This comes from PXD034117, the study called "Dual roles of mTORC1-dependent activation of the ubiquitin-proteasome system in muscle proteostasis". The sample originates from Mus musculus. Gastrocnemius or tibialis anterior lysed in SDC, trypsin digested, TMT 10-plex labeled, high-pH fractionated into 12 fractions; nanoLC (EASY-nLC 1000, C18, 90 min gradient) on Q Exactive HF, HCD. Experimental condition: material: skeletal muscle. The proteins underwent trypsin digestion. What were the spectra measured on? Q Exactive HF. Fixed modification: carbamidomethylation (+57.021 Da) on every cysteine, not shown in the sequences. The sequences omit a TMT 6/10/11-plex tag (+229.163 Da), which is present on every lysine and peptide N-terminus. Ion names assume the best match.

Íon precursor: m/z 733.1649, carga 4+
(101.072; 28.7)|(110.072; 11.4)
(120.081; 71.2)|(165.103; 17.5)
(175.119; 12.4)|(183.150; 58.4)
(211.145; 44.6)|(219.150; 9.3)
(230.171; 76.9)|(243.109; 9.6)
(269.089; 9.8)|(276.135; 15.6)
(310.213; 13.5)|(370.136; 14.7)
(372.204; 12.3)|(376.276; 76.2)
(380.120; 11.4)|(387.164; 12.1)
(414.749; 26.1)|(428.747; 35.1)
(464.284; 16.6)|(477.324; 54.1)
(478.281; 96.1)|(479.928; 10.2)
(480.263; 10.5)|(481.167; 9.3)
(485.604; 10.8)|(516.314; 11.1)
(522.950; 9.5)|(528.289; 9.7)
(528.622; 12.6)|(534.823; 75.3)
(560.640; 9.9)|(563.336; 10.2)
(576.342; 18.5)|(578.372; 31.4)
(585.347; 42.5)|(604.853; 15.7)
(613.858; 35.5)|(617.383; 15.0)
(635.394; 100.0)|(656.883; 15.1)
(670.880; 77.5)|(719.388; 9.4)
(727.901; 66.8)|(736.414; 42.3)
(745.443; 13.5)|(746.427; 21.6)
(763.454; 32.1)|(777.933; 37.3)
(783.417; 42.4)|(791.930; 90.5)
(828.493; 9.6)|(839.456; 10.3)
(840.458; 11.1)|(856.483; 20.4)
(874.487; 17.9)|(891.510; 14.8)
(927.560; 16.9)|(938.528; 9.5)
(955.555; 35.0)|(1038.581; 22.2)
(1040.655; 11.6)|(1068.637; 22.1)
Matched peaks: {"376.28": "y1", "477.32": "y2", "578.37": "y3", "635.39": "y4", "763.45": "y5", "891.51": "y6", "1038.58": "y7", "372.20": "b4^2", "856.48": "b5", "428.75": "b5^2", "955.56": "b6", "478.28": "b6^2", "1068.64": "b7", "534.82": "b7^2", "585.35": "b8^2", "613.86": "b9^2", "670.88": "b10^2", "727.90": "b11^2", "791.93": "b12^2", "840.46": "b13^2", "617.38": "y4-H2O", "745.44": "y5-H2O", "746.43": "y5-NH3", "874.49": "y6-NH3", "839.46": "b5-NH3", "938.53": "b6-NH3", "576.34": "b8-H2O^2", "604.85": "b9-H2O^2", "719.39": "b11-NH3^2", "783.42": "b12-NH3^2", "828.49": "a5", "927.56": "a6", "183.15": "PI-CO internal", "211.15": "PI internal", "243.11": "NQ internal", "276.14": "FQ internal", "310.21": "PIV internal", "387.16": "TGNN internal", "101.07": "Q immonium", "120.08": "F immonium", "230.17": "tag ion"}
Top hit: RNENLVITGNNQPIVFQQGTTK
Confidence in the match: near certain, 99%
Modifications: only the fixed ones
Elemental formula: C122[13C]8H215N35[15N]2O39
Calculated mass: 2928.6187 Da
Precursor mass error: +4.0 ppm
From protein: Beta-sarcoglycan (Sgcb, P82349)
Location: 133-154
Species: Mus musculus
Stretches of unproven order: R1-N4, I14-V15